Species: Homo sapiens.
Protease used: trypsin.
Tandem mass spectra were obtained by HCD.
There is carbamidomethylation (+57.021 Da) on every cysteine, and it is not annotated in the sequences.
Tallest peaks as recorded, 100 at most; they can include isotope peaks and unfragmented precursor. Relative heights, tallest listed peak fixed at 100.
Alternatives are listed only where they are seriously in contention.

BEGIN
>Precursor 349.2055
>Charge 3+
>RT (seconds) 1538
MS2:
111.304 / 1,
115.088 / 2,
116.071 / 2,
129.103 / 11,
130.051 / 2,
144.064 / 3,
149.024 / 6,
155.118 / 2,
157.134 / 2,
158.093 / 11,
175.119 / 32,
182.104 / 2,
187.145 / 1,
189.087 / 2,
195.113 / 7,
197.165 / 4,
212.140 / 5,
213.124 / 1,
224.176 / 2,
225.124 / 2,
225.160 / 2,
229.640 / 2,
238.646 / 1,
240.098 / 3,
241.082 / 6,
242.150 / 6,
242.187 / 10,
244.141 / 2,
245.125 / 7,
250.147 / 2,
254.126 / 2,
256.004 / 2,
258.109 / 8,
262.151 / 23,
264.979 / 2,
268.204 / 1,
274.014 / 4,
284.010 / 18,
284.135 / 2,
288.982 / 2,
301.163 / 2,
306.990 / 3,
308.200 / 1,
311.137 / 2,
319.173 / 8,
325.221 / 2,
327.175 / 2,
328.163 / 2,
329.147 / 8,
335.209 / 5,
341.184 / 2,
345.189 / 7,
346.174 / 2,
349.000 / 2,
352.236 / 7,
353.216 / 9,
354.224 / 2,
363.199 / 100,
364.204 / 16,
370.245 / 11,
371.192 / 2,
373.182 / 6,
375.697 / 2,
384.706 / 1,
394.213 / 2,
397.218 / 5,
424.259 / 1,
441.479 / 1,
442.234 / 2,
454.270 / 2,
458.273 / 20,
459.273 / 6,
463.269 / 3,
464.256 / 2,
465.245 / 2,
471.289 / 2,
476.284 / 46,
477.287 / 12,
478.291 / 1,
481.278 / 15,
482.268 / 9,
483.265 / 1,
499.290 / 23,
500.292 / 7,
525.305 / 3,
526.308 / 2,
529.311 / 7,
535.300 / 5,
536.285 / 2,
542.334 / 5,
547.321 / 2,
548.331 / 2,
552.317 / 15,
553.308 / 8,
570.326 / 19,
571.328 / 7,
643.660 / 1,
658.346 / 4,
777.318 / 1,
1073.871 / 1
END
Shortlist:
#1 KLQEALTSR, probability 0.99
Formula: C44H80N14O15
Calculated monoisotopic mass: 1044.5928 Da
Precursor error: +1.8 ppm
Cleavages seen: 7 of 8
Protein: Golgin subfamily B member 1 (GOLGB1, Q14789)
Residues: 1179-1187
Protein's organism: Homo sapiens
Measured neutral mass: 1044.595 Da
Order not shown by the fragments: K1-L2
Explained peaks: 175.12 y1; 262.15 y2; 363.20 y3; 182.10 y3²⁺; 476.28 y4; 238.65 y4²⁺; 547.32 y5; 242.19 b2; 370.25 b3; 499.29 b4; 250.15 b4²⁺; 570.33 b5; 158.09 y1-NH3; 244.14 y2-H2O; 245.13 y2-NH3; 345.19 y3-H2O; 346.17 y3-NH3; 458.27 y4-H2O; 229.64 y4-H2O²⁺; 529.31 y5-H2O; 224.18 b2-H2O; 225.16 b2-NH3; 352.24 b3-H2O; 353.22 b3-NH3; 481.28 b4-H2O; 552.32 b5-H2O; 542.33 a5; 189.09 TS internal; 240.10 QE-H2O internal; 242.15 LQ internal; 258.11 QE internal; 311.14 QEA-H2O internal; 329.15 QEA internal; 371.19 LQE internal; 442.23 LQEA internal; 364.20 y3 iso1; 459.27 y4-H2O iso1; 477.29 y4 iso1; 478.29 y4 iso2; 500.29 b4 iso1; 571.33 b5 iso1